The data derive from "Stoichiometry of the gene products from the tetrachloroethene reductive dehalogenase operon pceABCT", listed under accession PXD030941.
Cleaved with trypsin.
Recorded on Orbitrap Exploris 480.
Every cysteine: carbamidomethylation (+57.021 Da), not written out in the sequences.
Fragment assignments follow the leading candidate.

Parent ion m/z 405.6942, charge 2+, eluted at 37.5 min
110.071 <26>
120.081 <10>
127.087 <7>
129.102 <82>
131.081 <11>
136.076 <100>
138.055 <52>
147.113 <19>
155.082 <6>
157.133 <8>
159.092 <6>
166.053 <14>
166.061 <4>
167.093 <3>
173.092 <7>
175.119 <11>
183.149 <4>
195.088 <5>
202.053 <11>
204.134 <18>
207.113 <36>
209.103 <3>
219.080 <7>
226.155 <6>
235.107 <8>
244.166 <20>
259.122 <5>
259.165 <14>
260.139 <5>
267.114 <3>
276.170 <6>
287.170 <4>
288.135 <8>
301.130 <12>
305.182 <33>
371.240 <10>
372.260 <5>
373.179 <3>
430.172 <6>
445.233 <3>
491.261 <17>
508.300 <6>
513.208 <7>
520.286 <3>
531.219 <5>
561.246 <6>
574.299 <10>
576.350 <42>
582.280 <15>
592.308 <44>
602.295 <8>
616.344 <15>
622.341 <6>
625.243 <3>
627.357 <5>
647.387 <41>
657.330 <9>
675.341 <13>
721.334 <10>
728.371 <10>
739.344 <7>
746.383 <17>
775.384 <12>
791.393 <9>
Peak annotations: 147.113 y1 +K, 204.134 y2 +G, 305.182 y3 +T, 491.261 y4 +W, 592.308 y5 +T, 739.344 y6 +M[+15.9949], 219.080 b2 +AM[+15.9949], 129.102 y1-H2O, 287.170 y3-H2O, 574.299 y5-H2O, 675.341 y6-CH4SO, 721.334 y6-H2O, 155.082 b2-CH4SO, 159.092 imm. W
ID: AM[+15.9949]TWTGK
Conf.: 0.99
Molecular formula: C35H55N9O11S; Monoisotopic mass: 809.3742 Da; Share of listed intensity explained: 30%; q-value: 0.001; Cleavage: one end was not made by the enzyme